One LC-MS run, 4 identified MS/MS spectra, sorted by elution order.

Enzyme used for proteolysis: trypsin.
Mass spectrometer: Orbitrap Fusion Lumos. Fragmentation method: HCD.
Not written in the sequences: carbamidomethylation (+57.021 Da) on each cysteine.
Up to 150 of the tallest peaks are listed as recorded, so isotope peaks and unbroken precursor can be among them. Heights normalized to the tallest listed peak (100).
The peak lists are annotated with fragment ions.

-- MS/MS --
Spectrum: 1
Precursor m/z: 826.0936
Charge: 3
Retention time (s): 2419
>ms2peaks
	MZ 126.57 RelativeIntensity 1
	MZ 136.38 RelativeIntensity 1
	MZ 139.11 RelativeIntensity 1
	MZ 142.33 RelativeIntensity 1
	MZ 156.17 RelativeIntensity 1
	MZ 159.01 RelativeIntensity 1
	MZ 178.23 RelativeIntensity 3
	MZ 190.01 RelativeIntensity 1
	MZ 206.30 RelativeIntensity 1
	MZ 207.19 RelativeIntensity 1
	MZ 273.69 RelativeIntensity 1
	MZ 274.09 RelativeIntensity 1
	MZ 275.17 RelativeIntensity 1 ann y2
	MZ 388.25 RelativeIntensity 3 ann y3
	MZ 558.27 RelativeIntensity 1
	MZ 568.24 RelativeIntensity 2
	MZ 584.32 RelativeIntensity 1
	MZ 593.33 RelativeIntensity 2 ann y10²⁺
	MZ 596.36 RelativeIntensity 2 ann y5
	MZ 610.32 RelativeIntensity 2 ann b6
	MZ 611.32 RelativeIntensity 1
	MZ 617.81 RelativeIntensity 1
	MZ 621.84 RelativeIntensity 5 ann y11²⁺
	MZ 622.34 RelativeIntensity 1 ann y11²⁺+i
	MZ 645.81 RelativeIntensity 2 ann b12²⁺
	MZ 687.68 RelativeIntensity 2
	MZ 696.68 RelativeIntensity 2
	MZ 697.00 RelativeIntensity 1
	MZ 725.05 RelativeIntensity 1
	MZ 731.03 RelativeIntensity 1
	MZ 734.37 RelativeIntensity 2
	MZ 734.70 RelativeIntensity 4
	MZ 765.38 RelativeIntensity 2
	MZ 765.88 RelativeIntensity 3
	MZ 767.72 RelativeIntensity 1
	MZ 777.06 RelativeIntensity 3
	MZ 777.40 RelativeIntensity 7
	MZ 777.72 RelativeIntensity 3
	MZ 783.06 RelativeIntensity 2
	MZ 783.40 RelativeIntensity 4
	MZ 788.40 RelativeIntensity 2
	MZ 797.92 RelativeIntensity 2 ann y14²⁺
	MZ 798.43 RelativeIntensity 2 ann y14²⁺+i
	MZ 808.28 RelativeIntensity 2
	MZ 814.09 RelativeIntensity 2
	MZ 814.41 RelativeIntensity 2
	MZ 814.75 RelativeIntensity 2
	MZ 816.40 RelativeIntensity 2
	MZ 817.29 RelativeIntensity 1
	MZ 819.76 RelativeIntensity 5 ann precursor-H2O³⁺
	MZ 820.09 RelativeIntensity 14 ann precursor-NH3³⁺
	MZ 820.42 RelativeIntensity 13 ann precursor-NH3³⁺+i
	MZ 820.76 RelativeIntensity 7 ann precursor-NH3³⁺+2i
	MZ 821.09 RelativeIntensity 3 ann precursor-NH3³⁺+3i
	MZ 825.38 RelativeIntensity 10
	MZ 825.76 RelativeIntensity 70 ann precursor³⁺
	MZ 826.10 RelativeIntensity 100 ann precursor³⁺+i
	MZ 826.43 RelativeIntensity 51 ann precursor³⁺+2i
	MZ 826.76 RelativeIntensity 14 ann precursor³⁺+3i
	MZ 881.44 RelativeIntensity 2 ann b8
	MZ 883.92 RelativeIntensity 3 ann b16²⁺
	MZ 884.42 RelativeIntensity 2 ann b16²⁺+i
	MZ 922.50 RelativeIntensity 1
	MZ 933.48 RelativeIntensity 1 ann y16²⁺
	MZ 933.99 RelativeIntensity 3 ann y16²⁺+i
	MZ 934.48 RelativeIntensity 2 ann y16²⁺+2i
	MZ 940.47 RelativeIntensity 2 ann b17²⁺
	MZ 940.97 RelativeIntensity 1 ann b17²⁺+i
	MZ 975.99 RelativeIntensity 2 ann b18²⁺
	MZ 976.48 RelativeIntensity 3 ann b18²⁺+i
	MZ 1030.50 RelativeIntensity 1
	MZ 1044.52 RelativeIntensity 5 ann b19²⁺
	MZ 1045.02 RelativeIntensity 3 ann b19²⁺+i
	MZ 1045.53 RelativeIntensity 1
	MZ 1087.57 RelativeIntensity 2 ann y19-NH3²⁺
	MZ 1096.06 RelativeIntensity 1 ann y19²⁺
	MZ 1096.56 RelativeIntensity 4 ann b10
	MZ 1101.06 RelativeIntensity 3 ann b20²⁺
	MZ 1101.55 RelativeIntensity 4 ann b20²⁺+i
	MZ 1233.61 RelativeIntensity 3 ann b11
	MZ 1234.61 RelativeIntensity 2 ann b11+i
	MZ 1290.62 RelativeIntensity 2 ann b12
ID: IGNPLDRDTNHGPQNHLAHLQK isolated at M+1 (almost certain, 99%)

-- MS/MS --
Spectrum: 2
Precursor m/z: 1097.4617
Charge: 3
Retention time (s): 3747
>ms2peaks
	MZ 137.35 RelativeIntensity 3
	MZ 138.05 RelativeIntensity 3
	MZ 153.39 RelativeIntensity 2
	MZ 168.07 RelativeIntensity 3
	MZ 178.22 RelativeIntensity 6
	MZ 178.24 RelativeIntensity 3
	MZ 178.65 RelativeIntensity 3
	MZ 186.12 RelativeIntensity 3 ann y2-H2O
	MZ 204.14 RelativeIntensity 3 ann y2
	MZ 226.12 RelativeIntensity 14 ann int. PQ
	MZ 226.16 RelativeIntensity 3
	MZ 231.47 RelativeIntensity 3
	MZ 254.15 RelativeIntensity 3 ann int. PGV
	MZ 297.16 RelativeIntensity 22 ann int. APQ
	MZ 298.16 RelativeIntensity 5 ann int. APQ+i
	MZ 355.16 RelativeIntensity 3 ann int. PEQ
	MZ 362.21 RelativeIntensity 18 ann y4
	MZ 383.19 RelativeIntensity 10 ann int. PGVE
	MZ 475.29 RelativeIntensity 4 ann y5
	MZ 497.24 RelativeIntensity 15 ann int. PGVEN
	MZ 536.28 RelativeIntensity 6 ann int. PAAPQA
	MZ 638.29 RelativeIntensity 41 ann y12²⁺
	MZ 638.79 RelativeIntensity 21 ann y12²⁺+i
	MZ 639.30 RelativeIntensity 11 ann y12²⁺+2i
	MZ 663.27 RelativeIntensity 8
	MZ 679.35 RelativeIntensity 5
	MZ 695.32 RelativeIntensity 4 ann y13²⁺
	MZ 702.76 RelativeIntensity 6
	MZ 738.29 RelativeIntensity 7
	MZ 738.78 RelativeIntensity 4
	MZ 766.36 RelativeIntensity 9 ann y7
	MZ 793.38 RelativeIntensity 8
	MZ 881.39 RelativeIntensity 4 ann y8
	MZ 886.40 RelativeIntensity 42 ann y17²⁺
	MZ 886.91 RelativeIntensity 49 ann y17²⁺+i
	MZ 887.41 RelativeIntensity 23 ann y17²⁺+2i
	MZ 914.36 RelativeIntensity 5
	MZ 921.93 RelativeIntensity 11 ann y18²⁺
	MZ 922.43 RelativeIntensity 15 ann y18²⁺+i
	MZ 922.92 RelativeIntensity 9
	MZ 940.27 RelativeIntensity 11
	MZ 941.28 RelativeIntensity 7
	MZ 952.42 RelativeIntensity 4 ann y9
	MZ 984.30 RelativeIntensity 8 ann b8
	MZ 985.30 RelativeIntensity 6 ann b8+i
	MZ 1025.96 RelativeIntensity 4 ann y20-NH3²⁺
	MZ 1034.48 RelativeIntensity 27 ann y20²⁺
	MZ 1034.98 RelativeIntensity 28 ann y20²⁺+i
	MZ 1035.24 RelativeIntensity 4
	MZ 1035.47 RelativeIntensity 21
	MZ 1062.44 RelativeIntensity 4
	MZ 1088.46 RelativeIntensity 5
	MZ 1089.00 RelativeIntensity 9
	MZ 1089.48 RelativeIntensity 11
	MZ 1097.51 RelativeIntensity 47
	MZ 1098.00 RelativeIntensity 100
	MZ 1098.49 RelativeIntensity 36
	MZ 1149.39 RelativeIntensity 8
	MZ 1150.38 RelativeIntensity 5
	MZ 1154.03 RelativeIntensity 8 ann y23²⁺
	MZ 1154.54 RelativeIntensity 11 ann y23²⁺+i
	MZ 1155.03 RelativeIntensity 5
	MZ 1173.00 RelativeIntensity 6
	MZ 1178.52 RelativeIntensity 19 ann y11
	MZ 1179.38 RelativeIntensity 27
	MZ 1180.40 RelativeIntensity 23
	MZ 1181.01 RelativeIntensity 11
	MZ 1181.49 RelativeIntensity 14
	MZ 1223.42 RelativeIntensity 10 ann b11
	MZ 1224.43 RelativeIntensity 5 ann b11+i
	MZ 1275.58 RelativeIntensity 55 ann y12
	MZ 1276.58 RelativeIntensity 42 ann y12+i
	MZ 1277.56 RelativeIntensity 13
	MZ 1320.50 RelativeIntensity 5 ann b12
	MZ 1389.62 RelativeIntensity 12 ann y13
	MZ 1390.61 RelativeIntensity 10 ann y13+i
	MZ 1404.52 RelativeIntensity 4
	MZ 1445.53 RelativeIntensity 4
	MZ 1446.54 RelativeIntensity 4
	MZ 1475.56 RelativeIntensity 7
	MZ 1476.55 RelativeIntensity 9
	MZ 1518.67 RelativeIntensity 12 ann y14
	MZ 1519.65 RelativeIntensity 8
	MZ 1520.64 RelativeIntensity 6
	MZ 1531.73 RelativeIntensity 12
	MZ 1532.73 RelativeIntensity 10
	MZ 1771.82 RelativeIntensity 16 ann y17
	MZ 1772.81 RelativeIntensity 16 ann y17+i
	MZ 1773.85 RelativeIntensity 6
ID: CSETPEQVPAAPQAPGVENPPEADCMIGTGK with an iron(III) ion in place of three protons (+52.911 Da); the site is not settled (highly likely, 90%)

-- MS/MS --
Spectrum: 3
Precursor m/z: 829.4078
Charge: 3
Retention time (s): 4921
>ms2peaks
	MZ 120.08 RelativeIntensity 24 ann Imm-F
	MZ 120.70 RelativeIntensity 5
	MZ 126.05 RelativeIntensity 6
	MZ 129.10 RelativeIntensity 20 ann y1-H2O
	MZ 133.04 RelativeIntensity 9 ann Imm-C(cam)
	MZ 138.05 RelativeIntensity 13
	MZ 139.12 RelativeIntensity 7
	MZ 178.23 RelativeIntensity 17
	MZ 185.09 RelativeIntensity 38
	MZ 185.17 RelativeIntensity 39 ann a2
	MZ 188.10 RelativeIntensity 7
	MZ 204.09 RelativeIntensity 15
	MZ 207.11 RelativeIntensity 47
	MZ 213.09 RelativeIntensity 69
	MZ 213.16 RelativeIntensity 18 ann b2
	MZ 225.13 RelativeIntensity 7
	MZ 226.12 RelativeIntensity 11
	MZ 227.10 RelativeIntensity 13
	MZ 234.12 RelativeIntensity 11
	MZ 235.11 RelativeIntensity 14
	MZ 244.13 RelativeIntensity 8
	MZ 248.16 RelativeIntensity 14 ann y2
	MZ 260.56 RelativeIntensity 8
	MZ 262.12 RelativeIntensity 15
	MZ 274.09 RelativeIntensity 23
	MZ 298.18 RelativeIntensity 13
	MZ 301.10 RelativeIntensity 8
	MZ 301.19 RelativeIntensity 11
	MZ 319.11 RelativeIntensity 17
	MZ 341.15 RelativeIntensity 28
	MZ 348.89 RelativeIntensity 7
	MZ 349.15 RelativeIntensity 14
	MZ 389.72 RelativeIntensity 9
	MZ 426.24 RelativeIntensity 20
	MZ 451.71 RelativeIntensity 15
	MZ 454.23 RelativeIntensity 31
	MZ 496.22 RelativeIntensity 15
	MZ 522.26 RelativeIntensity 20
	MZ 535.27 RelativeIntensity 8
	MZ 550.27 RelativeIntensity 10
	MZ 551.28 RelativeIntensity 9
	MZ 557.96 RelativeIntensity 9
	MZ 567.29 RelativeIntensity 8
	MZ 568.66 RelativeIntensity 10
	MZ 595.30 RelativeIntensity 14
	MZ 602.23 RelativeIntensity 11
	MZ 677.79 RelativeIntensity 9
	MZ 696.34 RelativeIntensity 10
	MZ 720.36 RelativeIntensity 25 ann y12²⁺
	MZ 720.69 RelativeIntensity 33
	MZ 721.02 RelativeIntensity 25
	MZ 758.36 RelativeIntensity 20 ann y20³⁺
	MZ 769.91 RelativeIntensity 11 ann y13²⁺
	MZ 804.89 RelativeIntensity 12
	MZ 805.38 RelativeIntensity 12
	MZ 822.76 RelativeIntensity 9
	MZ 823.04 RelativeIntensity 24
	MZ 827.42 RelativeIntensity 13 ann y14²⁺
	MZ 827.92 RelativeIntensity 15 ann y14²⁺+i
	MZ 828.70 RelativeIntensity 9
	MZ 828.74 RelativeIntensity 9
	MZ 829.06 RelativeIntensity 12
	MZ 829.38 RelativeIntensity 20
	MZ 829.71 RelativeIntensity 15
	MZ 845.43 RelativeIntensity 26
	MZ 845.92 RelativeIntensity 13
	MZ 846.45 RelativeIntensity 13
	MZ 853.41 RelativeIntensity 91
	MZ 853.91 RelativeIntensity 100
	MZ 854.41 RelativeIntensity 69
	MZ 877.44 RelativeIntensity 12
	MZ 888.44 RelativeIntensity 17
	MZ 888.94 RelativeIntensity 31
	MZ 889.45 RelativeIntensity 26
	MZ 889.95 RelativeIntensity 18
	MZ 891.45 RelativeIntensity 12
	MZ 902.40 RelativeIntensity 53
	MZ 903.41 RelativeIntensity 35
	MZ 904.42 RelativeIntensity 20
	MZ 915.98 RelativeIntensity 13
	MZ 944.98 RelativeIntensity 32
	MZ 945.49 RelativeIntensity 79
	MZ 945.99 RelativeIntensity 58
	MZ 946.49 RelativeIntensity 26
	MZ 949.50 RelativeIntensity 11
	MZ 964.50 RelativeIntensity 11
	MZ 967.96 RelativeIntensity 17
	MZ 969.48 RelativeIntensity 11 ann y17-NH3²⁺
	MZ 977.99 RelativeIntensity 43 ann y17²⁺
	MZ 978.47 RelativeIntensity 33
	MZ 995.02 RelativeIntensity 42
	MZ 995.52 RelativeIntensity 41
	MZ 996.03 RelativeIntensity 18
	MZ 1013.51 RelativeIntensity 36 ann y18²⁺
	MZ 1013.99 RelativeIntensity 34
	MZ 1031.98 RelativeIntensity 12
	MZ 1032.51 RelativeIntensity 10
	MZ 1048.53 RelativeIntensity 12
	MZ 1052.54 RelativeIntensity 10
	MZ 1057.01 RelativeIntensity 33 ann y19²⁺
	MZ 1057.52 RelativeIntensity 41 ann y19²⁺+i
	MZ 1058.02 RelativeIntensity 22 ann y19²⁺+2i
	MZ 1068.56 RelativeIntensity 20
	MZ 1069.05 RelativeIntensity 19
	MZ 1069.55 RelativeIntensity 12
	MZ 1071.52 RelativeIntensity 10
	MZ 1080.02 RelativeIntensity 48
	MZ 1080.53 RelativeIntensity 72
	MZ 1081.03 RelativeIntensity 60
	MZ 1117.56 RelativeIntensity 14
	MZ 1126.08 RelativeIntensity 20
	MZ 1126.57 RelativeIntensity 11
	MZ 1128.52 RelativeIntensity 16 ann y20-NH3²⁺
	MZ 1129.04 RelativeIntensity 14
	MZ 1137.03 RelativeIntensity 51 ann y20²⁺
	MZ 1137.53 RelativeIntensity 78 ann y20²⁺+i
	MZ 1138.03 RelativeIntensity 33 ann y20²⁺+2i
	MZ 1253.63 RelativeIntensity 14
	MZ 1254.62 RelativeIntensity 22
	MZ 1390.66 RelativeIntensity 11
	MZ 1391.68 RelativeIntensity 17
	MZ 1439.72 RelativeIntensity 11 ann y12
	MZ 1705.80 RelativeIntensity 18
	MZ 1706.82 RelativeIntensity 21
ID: IVCSASDVDVNFDVFLQRGDTK isolated at M+1 (highly likely, 90%)

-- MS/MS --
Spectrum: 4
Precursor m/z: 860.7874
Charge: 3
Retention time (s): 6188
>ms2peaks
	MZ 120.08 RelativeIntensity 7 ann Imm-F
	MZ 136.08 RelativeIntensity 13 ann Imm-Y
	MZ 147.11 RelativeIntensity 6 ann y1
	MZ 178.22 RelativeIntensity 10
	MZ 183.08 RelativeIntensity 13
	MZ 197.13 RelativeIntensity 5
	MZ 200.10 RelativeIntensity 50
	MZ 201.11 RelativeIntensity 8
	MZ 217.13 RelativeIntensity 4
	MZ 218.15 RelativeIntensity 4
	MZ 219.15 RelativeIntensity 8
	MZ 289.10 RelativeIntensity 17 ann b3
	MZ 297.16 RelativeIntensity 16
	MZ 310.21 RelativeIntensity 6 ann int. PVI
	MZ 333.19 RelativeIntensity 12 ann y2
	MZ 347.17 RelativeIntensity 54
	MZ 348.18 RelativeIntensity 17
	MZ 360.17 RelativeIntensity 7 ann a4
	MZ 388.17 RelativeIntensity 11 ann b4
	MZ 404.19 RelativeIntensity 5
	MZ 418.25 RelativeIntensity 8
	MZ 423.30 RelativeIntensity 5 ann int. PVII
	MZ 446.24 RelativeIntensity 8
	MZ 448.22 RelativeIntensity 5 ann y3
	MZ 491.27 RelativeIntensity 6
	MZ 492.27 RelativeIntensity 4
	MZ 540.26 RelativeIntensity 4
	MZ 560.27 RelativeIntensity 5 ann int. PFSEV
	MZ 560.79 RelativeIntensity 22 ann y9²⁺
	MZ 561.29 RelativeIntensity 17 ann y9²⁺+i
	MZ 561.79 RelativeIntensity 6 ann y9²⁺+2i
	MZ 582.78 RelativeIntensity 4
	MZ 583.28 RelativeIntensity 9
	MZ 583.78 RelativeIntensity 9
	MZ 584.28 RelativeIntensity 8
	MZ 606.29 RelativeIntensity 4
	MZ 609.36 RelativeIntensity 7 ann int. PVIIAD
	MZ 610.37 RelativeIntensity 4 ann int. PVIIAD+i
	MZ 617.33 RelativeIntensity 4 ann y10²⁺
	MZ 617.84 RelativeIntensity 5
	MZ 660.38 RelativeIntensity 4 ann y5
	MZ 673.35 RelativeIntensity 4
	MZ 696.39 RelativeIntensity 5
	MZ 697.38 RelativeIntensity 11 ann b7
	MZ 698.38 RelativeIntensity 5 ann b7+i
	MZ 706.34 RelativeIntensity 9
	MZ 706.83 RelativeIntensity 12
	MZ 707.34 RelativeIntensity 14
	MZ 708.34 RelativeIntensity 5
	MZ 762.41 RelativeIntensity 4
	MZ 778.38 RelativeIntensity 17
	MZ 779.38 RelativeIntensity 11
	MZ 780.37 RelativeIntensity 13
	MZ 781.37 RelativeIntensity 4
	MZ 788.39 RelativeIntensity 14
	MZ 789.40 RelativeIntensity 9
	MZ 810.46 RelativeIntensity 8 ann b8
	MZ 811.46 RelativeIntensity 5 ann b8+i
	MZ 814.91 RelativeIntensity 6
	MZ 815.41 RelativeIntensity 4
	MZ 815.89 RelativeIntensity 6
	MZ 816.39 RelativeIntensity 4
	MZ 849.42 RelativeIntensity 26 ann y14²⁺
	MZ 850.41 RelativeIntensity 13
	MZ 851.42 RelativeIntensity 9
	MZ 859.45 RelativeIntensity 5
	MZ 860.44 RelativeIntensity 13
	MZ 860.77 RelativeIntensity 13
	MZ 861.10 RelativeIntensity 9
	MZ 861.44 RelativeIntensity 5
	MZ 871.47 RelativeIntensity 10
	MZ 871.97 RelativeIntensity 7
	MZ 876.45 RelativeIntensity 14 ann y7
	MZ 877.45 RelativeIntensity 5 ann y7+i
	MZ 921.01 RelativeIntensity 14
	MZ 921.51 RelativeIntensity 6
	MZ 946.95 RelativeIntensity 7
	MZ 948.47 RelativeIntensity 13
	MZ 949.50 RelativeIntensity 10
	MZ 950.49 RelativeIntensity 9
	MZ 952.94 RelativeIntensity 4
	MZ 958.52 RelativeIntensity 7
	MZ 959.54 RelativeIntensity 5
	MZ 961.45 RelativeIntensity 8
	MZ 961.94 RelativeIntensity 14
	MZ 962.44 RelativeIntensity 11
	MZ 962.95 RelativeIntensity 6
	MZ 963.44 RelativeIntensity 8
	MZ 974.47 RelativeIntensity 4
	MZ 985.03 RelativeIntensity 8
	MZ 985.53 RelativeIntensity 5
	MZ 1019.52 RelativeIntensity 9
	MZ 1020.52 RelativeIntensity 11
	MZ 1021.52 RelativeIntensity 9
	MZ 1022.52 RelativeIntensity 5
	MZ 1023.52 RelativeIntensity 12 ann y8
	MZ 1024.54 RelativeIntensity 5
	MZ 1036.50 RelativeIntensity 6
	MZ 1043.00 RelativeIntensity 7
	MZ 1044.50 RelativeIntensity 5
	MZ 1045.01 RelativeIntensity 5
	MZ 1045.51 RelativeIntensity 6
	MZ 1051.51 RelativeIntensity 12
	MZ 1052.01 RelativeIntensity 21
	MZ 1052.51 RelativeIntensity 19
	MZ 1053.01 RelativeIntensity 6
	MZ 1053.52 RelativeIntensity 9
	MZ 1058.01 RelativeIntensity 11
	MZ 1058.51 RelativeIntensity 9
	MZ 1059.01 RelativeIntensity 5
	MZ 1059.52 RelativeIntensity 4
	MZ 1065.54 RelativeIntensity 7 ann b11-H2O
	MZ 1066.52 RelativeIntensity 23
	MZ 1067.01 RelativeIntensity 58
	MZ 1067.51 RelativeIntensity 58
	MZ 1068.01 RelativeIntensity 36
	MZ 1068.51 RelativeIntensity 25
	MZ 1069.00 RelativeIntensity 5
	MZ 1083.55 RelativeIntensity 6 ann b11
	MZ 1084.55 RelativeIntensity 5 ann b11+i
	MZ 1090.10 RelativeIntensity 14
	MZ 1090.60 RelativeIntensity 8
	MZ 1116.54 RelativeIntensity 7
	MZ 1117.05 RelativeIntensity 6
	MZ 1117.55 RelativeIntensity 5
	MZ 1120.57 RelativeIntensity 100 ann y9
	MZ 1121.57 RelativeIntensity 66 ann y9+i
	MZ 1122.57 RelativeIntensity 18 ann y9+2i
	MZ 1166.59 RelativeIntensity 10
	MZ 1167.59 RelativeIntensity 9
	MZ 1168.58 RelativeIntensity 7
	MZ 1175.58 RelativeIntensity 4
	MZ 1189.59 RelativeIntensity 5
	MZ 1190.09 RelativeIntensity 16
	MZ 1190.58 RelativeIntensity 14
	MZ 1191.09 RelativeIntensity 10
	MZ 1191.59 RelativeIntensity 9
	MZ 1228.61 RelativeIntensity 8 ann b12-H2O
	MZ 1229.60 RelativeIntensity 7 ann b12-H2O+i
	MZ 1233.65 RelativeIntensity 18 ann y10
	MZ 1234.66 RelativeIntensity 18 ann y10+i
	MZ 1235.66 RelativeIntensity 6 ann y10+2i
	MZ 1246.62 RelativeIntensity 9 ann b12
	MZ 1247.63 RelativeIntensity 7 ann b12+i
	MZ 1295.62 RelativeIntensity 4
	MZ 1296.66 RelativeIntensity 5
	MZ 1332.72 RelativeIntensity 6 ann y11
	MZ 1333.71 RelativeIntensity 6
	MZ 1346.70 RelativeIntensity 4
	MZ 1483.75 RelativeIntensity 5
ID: AGCVPVIIADSYVLPFSEVLDWK isolated at M+2 (almost certain, 99%)